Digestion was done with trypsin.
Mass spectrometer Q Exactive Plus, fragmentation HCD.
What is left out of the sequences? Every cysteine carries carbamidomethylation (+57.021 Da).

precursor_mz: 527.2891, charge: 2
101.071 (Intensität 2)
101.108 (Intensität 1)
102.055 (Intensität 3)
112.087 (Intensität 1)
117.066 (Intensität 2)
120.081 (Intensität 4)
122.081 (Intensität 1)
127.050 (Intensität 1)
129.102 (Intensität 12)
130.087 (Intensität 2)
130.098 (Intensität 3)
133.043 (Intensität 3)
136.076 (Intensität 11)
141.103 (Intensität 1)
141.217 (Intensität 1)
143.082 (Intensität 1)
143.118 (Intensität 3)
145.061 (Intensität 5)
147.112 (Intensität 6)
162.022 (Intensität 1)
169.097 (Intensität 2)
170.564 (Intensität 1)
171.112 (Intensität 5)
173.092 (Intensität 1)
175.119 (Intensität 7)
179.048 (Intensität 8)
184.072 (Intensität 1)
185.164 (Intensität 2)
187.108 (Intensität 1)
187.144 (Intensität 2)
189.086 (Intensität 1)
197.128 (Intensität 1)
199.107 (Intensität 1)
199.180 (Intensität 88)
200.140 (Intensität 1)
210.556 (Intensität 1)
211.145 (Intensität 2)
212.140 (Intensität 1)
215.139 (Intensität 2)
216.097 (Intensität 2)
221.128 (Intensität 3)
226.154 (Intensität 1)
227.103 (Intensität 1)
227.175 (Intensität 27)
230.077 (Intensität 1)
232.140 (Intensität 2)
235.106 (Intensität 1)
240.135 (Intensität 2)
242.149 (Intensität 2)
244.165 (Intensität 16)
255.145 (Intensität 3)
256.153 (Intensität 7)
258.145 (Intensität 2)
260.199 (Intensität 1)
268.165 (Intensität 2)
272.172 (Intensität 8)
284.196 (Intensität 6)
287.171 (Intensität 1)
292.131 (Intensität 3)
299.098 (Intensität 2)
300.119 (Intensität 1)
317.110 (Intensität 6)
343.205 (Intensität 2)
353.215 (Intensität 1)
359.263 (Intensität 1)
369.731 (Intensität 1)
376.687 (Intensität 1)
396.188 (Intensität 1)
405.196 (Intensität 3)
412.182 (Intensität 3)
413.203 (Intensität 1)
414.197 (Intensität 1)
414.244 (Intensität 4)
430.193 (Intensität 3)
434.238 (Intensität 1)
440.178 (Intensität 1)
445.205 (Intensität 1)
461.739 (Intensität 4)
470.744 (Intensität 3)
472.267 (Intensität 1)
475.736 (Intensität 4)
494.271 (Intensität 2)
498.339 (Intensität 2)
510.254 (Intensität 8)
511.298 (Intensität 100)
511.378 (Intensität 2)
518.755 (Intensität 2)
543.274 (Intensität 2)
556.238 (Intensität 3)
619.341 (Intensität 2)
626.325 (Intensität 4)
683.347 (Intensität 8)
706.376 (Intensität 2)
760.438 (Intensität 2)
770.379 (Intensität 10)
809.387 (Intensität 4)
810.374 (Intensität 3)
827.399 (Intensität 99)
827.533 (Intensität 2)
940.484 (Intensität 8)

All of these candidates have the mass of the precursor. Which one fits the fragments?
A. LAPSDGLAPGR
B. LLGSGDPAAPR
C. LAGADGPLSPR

Option B. Ion types: b and y; matched: 4 for A, 15 for B and 5 for C.

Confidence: very strong, 99%
Assigned peaks: R-NH3 immonium = 112.087; GS-CO internal = 117.066; GS-H2O internal = 127.050; PA-CO internal = 141.103; AA internal = 143.082; LG-CO internal = 143.118; GS internal = 145.061; PA internal = 169.097; LG internal = 171.112; y1 = 175.119; a2 = 199.180; b2 = 227.175; PAA internal = 240.135; y2-NH3 = 255.145; y5 2+ = 256.153; LGS internal = 258.145; y2 = 272.172; b3 = 284.196; GSGD internal = 317.110; y3 = 343.205; b4-H2O = 353.215; y8-H2O 2+ = 376.687; y9-H2O 2+ = 405.196; y4 = 414.244; y10-H2O 2+ = 461.739; y10 2+ = 470.744; y5-NH3 = 494.271; y5 = 511.298; b6 = 543.274; y6 = 626.325; y7 = 683.347; y8 = 770.379; y9-H2O = 809.387; y9-NH3 = 810.374; y9 = 827.399; y10 = 940.484